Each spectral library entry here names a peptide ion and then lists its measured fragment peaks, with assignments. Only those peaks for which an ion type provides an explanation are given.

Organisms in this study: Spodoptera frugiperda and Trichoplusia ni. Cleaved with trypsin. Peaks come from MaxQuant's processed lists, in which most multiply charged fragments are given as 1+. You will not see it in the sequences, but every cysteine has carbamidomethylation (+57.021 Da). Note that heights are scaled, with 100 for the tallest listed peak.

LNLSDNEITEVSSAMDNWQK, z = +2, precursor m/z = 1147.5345
	(1508.703 20) y13
	(1395.621 52) y12
	(1294.572 18) y11
	(1165.531 31) y10
	(1066.464 66) y9
	(979.437 25) y8
	(892.392 18) y7
	(821.360 27) y6
	(786.362 19) b7
	(769.337 16) b7-NH3
	(690.319 24) y5
	(575.295 40) y4
	(461.250 23) y3
	(446.151 16) int SDNE
	(430.194 10) int NLSD
	(359.119 8) int DNE
	(357.177 9) int NEI
	(341.218 25) b3
	(315.146 10) int WQ
	(275.171 10) y2
	(258.145 17) y2-NH3
	(257.161 9) y2-H2O
	(244.094 12) int NE
	(230.078 9) int DN
	(228.134 100) b2
	(211.108 13) b2-NH3
	(201.124 16) int LS
	(200.140 15) a2
	(183.113 14) int LS-H2O
	(159.092 12) W immonium
	(147.112 12) y1
	(130.087 8) y1-NH3
	(129.103 16) y1-H2O
Est. probability: 99%